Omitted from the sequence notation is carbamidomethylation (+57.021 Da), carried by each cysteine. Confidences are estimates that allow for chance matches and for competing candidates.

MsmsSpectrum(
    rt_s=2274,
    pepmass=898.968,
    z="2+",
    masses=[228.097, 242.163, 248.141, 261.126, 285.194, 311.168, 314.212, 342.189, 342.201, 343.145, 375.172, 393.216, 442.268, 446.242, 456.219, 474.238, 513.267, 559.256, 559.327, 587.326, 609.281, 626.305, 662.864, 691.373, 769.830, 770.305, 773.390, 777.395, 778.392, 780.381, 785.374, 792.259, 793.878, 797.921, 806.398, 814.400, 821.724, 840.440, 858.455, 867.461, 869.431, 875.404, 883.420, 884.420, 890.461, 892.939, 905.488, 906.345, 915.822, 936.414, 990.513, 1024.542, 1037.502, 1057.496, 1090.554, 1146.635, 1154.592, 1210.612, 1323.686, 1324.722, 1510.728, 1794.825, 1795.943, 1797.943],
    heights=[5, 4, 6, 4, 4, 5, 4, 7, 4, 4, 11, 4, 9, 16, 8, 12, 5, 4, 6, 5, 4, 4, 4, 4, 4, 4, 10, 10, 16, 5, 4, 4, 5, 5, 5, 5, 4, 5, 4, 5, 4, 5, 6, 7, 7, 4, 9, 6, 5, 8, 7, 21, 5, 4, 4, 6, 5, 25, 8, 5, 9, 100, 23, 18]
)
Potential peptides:
  IM(+15.99)NVIGEPIDEQGPIR - 0.90
Monoisotopic mass: 1795.9138 Da | Cleavages seen: 6 of 15 | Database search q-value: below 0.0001 | From protein: ATP synthase subunit beta (atpD, Q9A2V9) | Protein positions: 150-165 | Protein's organism: Caulobacter vibrioides
Interpreted peaks:
- b2, 261.13
- b3, 375.17
- a4, 446.24
- b4-H2O, 456.22
- b4, 474.24
- a5, 559.33
- b5, 587.33
- b7, 773.39
- y7, 814.40
- prec-NH3++, 890.46
- y9, 1024.54
- y11, 1210.61
- y12, 1323.69

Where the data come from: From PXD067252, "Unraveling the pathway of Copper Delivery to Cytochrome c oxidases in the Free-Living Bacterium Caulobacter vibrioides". organism=Caulobacter vibrioides NA1000. Experimental condition: strain: NA1000; material: whole cells. The sample was digested using trypsin. Measurements were performed with timsTOF Pro as the instrument.